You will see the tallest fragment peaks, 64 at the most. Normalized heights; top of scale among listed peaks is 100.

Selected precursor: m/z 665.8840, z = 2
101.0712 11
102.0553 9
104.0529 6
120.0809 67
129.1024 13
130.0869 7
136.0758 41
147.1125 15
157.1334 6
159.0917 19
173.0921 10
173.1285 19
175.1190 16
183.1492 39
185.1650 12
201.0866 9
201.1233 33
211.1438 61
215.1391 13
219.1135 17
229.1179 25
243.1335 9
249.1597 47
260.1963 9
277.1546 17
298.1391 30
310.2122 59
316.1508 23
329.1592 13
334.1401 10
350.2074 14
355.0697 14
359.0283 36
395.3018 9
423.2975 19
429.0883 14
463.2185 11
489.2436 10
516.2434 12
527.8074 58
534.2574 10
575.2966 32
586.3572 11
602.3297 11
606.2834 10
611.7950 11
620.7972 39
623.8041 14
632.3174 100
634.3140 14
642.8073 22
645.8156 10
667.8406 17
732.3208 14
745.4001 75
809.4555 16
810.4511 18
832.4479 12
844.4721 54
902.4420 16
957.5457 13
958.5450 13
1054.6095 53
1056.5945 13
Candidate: YLPLVLGPTAMR
Probability: 99%
Monoisotopic mass: 1329.7479 Da
Precursor mass error: +4.2 ppm
Bonds covered: 7 of 11
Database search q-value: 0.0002
Protein: Myeloperoxidase (MPO, P05164)
Protein positions: 462-473
Protein's organism: Homo sapiens
Observed mass: 1329.753 Da
Order taken from the database: Y1-L2, P8-M11
Peak identities:
y6	632.3174
y7	745.4001
PLV internal	310.2122
y10²⁺	527.8074
y8	844.4721
y10	1054.6095
a2	249.1597
immonium Y	136.0758
y5	575.2966
LPLV internal	423.2975
b2	277.1546
y1	175.1190
y9 isotope	958.5450
y9	957.5457
b5	586.3572
immonium M	104.0529

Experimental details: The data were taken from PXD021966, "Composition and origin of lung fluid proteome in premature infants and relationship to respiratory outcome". The biological source of the sample is Homo sapiens. Sample conditions: material: tracheal aspirate; clinical group: intubated premature infant with lung injury. Digestion was done with trypsin. Precursors were fragmented using HCD; instrument: Q Exactive.